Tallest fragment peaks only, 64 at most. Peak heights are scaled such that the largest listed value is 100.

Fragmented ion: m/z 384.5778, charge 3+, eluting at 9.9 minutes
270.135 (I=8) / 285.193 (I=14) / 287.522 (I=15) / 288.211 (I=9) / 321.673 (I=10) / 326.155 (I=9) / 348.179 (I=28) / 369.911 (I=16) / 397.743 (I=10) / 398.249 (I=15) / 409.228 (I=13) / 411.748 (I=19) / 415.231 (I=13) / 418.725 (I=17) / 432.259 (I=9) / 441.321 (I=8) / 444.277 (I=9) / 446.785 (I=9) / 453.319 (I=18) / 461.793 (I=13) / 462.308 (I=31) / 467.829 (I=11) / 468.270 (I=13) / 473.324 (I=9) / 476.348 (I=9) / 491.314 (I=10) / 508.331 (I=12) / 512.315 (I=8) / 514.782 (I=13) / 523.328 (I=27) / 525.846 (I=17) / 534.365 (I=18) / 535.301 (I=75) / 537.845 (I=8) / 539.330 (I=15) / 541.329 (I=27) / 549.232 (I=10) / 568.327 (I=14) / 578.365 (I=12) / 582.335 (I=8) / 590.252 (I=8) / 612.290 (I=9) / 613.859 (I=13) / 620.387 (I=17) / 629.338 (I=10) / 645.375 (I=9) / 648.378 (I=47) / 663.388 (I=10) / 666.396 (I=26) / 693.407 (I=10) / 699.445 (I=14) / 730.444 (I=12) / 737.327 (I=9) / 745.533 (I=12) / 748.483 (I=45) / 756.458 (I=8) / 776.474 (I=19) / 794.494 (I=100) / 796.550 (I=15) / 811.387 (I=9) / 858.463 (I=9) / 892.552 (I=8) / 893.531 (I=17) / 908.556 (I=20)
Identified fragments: 397.743 -> y(7)^2+ | 444.277 -> y(4) | 461.793 -> y(8)^2+ | 523.328 -> y(5)-H2O | 525.846 -> y(9)^2+ | 541.329 -> y(5) | 648.378 -> int. PRPPSL | 776.474 -> y(7)-H2O | 794.494 -> y(7) | 892.552 -> b(8)
Suggested sequence: TKKPRPPSLK
Est. probability: 0.99
Lower-ranked matches: nothing close
Modifications: none
Chemical formula: C52H94N16O13
Calculated mass: 1150.7186 Da
Precursor mass error: -6.1 ppm
Share of listed intensity explained: 26%
Bond coverage: 6 of 9
Species: Homo sapiens
Measured neutral mass: 1150.712 Da

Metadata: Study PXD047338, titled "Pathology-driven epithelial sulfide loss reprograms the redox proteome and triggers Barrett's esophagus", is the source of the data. The material is from Homo sapiens. Biopsies lysed in HEN buffer with NBF-Cl; persulfidated proteins enriched (dimedone-based switch) or total proteome after methanol/chloroform precipitation; trypsin digestion, HLB desalting; nanoLC C18 gradient, timsTOF Pro 2 PASEF DDA; PEAKS Online. Digested with trypsin. Instrument | timsTOF Pro 2.